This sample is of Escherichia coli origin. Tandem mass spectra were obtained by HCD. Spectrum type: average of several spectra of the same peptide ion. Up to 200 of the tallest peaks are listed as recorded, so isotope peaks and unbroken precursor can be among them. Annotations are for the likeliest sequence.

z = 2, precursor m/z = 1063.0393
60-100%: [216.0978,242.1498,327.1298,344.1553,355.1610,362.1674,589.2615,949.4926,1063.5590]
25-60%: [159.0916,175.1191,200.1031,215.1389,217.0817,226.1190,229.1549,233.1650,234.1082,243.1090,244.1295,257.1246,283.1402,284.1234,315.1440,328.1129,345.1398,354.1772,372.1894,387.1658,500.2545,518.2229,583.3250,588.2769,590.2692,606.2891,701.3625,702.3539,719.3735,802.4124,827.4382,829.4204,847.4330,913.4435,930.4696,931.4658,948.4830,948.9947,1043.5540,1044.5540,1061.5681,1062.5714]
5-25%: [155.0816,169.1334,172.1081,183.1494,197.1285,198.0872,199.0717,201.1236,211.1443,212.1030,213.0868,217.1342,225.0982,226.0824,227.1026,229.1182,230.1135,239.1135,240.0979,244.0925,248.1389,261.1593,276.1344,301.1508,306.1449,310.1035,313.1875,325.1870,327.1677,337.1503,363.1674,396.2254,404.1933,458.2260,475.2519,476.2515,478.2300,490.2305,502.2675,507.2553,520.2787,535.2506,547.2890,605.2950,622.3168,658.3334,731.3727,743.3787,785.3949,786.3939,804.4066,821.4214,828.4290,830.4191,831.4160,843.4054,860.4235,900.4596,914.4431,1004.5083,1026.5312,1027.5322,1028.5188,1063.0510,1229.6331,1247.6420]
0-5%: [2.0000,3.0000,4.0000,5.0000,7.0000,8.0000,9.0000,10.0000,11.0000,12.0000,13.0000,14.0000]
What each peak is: [(234.1082, "y2 +NT"), (362.1674, "y3 +Q"), (475.2519, "y4 +L"), (622.3168, "y5 +F"), (200.1031, "b2 +QA"), (301.1508, "b3 +T"), (372.1894, "b4 +A"), (535.2506, "b5 +Y"), (606.2891, "b6 +A"), (719.3735, "b7 +L"), (847.4330, "b8 +Q"), (948.4830, "b9 +T"), (1247.6420, "b11 +LW"), (216.0978, "y2-H2O"), (217.0817, "y2-NH3"), (344.1553, "y3-H2O"), (345.1398, "y3-NH3"), (458.2260, "y4-NH3"), (605.2950, "y5-NH3"), (860.4235, "y7-H2O"), (283.1402, "b3-H2O"), (284.1234, "b3-NH3"), (354.1772, "b4-H2O"), (355.1610, "b4-NH3"), (518.2229, "b5-NH3"), (588.2769, "b6-H2O"), (589.2615, "b6-NH3"), (701.3625, "b7-H2O"), (829.4204, "b8-H2O"), (930.4696, "b9-H2O"), (1043.5540, "b10-H2O"), (1229.6331, "b11-H2O"), (172.1081, "a2"), (507.2553, "a5"), (1063.0510, "precursor^2"), (197.1285, "int TL-H2O"), (212.1030, "int QT-H2O"), (215.1389, "int TL"), (226.1190, "int ATA-H2O"), (230.1135, "int QT"), (233.1650, "int FL-CO"), (242.1498, "int LQ"), (243.1090, "int QN"), (244.1295, "int ATA"), (248.1389, "int QF-CO"), (257.1246, "int QQ"), (261.1593, "int FL"), (276.1344, "int QF"), (306.1449, "int AYA"), (313.1875, "int ALQ"), (315.1440, "int WQ"), (404.1933, "int QQF"), (476.2515, "int YALQ"), (590.2692, "int WQQF"), (159.0916, "Imm-W"), (363.1674, "y3 isotope"), (830.4191, "b8-H2O isotope"), (931.4658, "b9-H2O isotope"), (1044.5540, "b10-H2O isotope")]
Proposed sequence: QATAYALQTLWQQFLQNT
How sure: confident
Other candidates: none close
Formula: C97H145N25O29
Calculated monoisotopic mass: 2124.0640 Da
Cleavages seen: 13 of 17
Protein's organism: Escherichia coli